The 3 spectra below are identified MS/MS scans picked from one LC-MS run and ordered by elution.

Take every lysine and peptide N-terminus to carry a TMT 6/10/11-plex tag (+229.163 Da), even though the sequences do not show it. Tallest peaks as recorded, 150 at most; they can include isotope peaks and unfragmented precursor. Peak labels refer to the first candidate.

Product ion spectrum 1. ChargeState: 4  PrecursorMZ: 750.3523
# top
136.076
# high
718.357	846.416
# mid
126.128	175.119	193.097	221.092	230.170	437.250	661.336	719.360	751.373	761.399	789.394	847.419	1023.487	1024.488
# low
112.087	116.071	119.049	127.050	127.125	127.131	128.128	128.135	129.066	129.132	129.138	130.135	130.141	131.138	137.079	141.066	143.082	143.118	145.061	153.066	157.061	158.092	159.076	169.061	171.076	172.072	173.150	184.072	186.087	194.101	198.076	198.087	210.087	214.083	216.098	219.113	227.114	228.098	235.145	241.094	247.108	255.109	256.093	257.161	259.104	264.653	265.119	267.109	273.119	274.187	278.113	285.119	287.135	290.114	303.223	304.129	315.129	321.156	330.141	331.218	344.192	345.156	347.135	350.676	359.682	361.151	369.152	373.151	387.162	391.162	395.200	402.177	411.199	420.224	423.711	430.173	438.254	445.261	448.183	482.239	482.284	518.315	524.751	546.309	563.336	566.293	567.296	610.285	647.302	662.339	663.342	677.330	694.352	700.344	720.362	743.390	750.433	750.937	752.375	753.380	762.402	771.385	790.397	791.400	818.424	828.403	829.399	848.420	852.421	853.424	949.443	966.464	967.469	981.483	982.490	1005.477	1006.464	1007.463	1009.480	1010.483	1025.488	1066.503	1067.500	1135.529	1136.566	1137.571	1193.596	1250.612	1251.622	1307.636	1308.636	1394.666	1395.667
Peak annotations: 136.076 -> imm. Y; 846.416 -> b7; 718.357 -> b5; 661.336 -> b4; 1023.487 -> y9; 175.119 -> y1; 789.394 -> b6; 193.097 -> GY-CO internal; 847.419 -> b7 isotope; 126.128 -> reporter ion; 1024.488 -> y9 isotope; 221.092 -> GY internal; 230.170 -> whole tag; 437.250 -> y3; 761.399 -> a6; 719.360 -> b5 isotope; 137.079 -> imm. Y isotope; 566.293 -> y4; 1009.480 -> b8; 662.339 -> b4 isotope; 790.397 -> b6 isotope; 445.261 -> b2; 852.421 -> y7; 278.113 -> GYG internal; 1006.464 -> y9-NH3; 274.187 -> y2; 1066.503 -> b9; 1007.463 -> y9-NH3 isotope; 331.218 -> b1; 259.104 -> SGGG internal; 127.131 -> reporter ion; 981.483 -> a8; 131.138 -> reporter ion; 546.309 -> b3; 966.464 -> y8; 257.161 -> y2-NH3; 127.125 -> reporter ion; 848.420 -> b7 2nd isotope; 853.424 -> y7 isotope; 130.135 -> reporter ion; 828.403 -> b7-H2O; 762.402 -> a6 isotope; 186.087 -> GQ internal; 128.135 -> reporter ion; 1067.500 -> b9 isotope; 145.061 -> GS internal; 694.352 -> y5; 172.072 -> GN internal; 315.129 -> GQE internal; 1307.636 -> y13; 129.138 -> reporter ion; 130.141 -> reporter ion; 1025.488 -> y9 2nd isotope; 128.128 -> reporter ion; 273.119 -> GNT internal; 216.098 -> NT internal; 129.132 -> reporter ion; 1010.483 -> b8 isotope; 967.469 -> y8 isotope; 129.066 -> GA internal; 159.076 -> TG internal; 158.092 -> y1-NH3; 1394.666 -> y14; 1005.477 -> y9-H2O; 1308.636 -> y13 isotope; 829.399 -> b7-H2O isotope; 255.109 -> GNT-H2O internal; 949.443 -> y8-NH3; 771.385 -> b6-H2O; 1193.596 -> y11; 518.315 -> a3; 127.050 -> GS-H2O internal; 198.087 -> NT-H2O internal; 1395.667 -> y14 isotope; 700.344 -> b5-H2O; 1250.612 -> y12; 567.296 -> y4 isotope; 141.066 -> TG-H2O internal; 420.224 -> y3-NH3; 818.424 -> a7; 438.254 -> y3 isotope; 1137.571 -> y10 isotope; 194.101 -> GY-CO internal isotope; 791.400 -> b6 2nd isotope; 677.330 -> y5-NH3; 1135.529 -> b10-H2O; 982.490 -> a8 isotope; 1136.566 -> y10; 1251.622 -> y12 isotope; 303.223 -> a1; 663.342 -> b4 2nd isotope; 720.362 -> b5 2nd isotope; 330.141 -> GNTG internal; 112.087 -> imm. R-NH3; 287.135 -> TGQ internal
Rank 1: TNTDGAGYGSTGYGASGGGIGNTGQEYVR with an M+2 precursor [99%]
Monoisotopic mass: 2995.3747 Da; Protein: Dehydrin DHN1 (DHN1, P28639)

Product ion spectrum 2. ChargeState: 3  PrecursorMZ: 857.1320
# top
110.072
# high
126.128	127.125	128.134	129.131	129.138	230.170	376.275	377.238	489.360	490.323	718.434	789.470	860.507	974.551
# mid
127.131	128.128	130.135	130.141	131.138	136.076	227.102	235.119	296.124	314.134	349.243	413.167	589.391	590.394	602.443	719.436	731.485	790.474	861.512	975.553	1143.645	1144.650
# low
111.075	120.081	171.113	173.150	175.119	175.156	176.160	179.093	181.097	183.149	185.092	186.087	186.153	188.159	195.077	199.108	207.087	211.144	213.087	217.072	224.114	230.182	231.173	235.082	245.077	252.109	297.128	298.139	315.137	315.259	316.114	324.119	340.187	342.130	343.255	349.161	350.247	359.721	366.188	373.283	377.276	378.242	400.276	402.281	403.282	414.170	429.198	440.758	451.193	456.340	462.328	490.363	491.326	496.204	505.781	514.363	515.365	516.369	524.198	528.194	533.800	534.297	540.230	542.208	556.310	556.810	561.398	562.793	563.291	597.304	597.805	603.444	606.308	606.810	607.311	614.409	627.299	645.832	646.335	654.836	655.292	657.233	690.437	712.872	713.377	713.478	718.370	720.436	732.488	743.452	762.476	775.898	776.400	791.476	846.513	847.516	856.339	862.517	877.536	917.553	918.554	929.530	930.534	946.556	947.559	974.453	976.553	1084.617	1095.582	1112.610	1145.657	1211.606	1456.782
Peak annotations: 110.072 -> imm. H; 230.170 -> whole tag; 718.434 -> b4; 126.128 -> reporter ion; 128.134 -> reporter ion; 490.323 -> b2; 377.238 -> b1; 376.275 -> y1; 129.138 -> reporter ion; 789.470 -> b5; 860.507 -> b6; 489.360 -> y2; 127.125 -> reporter ion; 129.131 -> reporter ion; 974.551 -> b7; 127.131 -> reporter ion; 589.391 -> b3; 128.128 -> reporter ion; 131.138 -> reporter ion; 130.141 -> reporter ion; 719.436 -> b4 isotope; 130.135 -> reporter ion; 975.553 -> b7 isotope; 790.474 -> b5 isotope; 861.512 -> b6 isotope; 314.134 -> PTD internal; 235.119 -> HP internal; 413.167 -> DPEA internal; 1144.650 -> y8 isotope; 1143.645 -> y8; 349.243 -> a1; 731.485 -> y4; 296.124 -> PTD-H2O internal; 227.102 -> PE internal; 602.443 -> y3; 590.394 -> b3 isotope; 491.326 -> b2 isotope; 199.108 -> PT internal; 377.276 -> y1 isotope; 462.328 -> a2; 846.513 -> y5; 490.363 -> y2 isotope; 542.208 -> PEADE internal; 917.553 -> y6; 298.139 -> PEA internal; 378.242 -> b1 isotope; 732.488 -> y4 isotope; 171.113 -> PT-CO internal; 946.556 -> a7; 111.075 -> imm. H isotope; 976.553 -> b7 2nd isotope; 720.436 -> b4 2nd isotope; 224.114 -> NH-CO internal; 690.437 -> a4; 181.097 -> PT-H2O internal; 342.130 -> DPE internal; 947.559 -> a7 isotope; 1145.657 -> y8 2nd isotope; 603.444 -> y3 isotope; 252.109 -> NH internal; 847.516 -> y5 isotope; 185.092 -> DP-CO internal; 791.476 -> b5 2nd isotope; 231.173 -> whole tag isotope; 918.554 -> y6 isotope; 297.128 -> PTD-H2O internal isotope; 120.081 -> imm. F; 713.478 -> y4-H2O; 561.398 -> a3; 350.247 -> a1 isotope; 556.310 -> b8++; 213.087 -> DP internal; 862.517 -> b6 2nd isotope; 316.114 -> EAD internal; 429.198 -> ADEI internal; 713.377 -> b11++ isotope; 655.292 -> PEADEI internal; 1456.782 -> y11; 349.161 -> NHP internal; 556.810 -> b8++ isotope; 414.170 -> DPEA internal isotope; 540.230 -> PTDPE internal; 324.119 -> DPE-H2O internal; 712.872 -> b11++; 315.137 -> PTD internal isotope; 245.077 -> DE internal; 451.193 -> HPTD internal; 186.087 -> AN internal
Rank 1: FIVEAANHPTDPEADEILK with an M+2 precursor [99%]
Monoisotopic mass: 2566.3685 Da

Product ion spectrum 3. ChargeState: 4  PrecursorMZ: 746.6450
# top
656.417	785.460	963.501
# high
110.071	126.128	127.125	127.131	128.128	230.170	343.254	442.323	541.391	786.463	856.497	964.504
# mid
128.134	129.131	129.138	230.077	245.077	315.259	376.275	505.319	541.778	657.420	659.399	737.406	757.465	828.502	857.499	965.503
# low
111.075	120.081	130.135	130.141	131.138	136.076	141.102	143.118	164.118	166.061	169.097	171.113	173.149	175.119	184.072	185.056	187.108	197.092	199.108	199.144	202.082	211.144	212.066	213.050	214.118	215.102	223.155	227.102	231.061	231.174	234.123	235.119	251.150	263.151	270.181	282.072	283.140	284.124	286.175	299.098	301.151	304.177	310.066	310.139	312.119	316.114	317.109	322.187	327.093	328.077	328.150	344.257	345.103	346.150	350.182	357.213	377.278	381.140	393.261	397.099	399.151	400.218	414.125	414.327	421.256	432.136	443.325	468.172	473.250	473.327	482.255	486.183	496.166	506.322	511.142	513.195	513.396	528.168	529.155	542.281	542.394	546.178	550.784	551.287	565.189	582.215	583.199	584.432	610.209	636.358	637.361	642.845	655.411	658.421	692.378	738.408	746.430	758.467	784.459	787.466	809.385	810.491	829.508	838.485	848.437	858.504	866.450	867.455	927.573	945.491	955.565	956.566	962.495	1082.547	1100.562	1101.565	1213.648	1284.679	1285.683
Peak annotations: 656.417 -> b4; 785.460 -> b5; 963.501 -> y6; 856.497 -> b6; 442.323 -> b2; 230.170 -> whole tag; 110.071 -> imm. H; 343.254 -> b1; 964.504 -> y6 isotope; 126.128 -> reporter ion; 127.131 -> reporter ion; 128.128 -> reporter ion; 127.125 -> reporter ion; 541.391 -> b3; 786.463 -> b5 isotope; 376.275 -> y1; 657.420 -> b4 isotope; 857.499 -> b6 isotope; 737.406 -> y4; 128.134 -> reporter ion; 505.319 -> y2; 757.465 -> a5; 230.077 -> ND internal; 129.131 -> reporter ion; 541.778 -> y7-H2O++; 129.138 -> reporter ion; 245.077 -> DE internal; 965.503 -> y6 2nd isotope; 315.259 -> a1; 828.502 -> a6; 866.450 -> y5; 636.358 -> y3; 202.082 -> NS internal; 130.135 -> reporter ion; 443.325 -> b2 isotope; 130.141 -> reporter ion; 955.565 -> b7; 227.102 -> PE internal; 322.187 -> ALH internal; 235.119 -> HP internal; 542.394 -> b3 isotope; 345.103 -> NDD internal; 550.784 -> y7++; 131.138 -> reporter ion; 1100.562 -> y7; 738.408 -> y4 isotope; 1082.547 -> y7-H2O; 251.150 -> LH internal; 184.072 -> NS-H2O internal; 758.467 -> a5 isotope; 344.257 -> b1 isotope; 414.327 -> a2; 421.256 -> VALH internal; 328.150 -> PET internal; 482.255 -> y6++; 787.466 -> b5 2nd isotope; 270.181 -> VVA internal; 223.155 -> LH-CO internal; 299.098 -> DNS-H2O internal; 301.151 -> NSV internal; 187.108 -> SV internal; 171.113 -> AV internal; 945.491 -> y6-H2O; 199.144 -> VV internal; 286.175 -> SVV internal; 214.118 -> VN internal; 542.281 -> y7-H2O++ isotope; 143.118 -> AV-CO internal; 1284.679 -> y9; 867.455 -> y5 isotope; 357.213 -> SVVA internal; 858.504 -> b6 2nd isotope; 215.102 -> VD internal; 1101.565 -> y7 isotope; 317.109 -> DNS internal; 199.108 -> PE-CO internal; 513.396 -> a3; 692.378 -> y10++; 838.485 -> b6-H2O; 169.097 -> SV-H2O internal; 377.278 -> y1 isotope; 231.174 -> whole tag isotope; 642.845 -> y9++; 956.566 -> b7 isotope; 551.287 -> y7++ isotope; 283.140 -> NSV-H2O internal; 658.421 -> b4 2nd isotope; 310.139 -> PET-H2O internal; 506.322 -> y2 isotope; 231.061 -> DD internal; 1285.683 -> y9 isotope; 637.361 -> y3 isotope; 829.508 -> a6 isotope; 432.136 -> DDNS internal; 400.218 -> NSVV internal; 316.114 -> DEA internal; 1213.648 -> y8; 848.437 -> y5-H2O; 927.573 -> a7; 111.075 -> imm. H isotope; 473.250 -> y6-H2O++
Rank 1: LVVDEAVNDDNSVVALHPETMEK with an M+1 precursor [95%]
Monoisotopic mass: 2981.5421 Da

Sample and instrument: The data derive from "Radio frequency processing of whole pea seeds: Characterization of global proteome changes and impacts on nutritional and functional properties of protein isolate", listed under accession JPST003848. Biological source: Lathyrus oleraceus subsp. oleraceus. Experimental condition: material: seed protein isolate. Proteolytic enzyme: trypsin. The peptide ions were fragmented by HCD; the mass spectrometer was Q Exactive.